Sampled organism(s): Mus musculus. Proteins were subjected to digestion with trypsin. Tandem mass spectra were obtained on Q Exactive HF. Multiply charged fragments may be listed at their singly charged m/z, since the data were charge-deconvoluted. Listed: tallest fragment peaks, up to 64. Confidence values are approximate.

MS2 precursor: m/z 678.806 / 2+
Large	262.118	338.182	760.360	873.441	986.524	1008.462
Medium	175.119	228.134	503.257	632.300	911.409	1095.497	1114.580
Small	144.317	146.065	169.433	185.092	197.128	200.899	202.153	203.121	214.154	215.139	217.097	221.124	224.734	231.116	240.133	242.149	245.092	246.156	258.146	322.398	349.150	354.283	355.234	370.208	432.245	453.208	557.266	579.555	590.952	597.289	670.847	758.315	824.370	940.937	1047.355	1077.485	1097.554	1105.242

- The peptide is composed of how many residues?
  11 residues long.

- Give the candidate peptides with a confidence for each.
  FNSPSEELDYR (confidence 99%)

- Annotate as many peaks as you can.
  175.12	y1
185.09	internal-SP
245.09	b2-NH3
262.12	b2
338.18	y2
349.15	b3
453.21	y3
824.37	y6
911.41	y7
1008.46	y8
1077.49	y9-H2O
1095.50	y9

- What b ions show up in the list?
  b2 and b3.